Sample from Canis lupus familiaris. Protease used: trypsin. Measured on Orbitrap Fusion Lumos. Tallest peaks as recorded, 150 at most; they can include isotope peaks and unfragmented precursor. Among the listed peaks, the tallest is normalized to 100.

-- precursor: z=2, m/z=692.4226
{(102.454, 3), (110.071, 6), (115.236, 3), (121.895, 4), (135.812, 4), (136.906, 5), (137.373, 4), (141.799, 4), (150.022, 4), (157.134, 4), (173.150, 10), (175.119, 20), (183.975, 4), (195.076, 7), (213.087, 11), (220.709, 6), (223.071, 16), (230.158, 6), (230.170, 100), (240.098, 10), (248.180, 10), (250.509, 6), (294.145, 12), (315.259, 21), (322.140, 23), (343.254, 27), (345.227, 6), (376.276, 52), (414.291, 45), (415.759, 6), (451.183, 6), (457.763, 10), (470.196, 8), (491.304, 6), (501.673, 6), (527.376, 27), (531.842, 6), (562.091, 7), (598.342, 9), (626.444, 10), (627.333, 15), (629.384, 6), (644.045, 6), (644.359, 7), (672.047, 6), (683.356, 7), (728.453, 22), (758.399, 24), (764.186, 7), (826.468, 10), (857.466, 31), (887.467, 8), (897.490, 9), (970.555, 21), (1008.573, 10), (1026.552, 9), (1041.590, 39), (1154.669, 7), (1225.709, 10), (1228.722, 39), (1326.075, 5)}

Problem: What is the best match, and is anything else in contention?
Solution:
#1 (+229.16)-IAIVNH(+15.99)DK(+229.16) | 90%

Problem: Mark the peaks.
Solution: tag ion at 230.170; y1 at 376.276; b2 at 414.291; y7 at 1041.590; y5 at 857.466; b3 at 527.376; b1 at 343.254; y4 at 758.399; a1 at 315.259; y6 at 970.555; y3-NH3 at 627.333; b7 at 1008.573; b4 at 626.444; y3 at 644.359; y2 at 491.304; imm(H) at 110.071

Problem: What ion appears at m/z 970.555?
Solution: The m/z 970.555 peak is y6, meaning the last 6 residues (IVNHDK), charge 1+.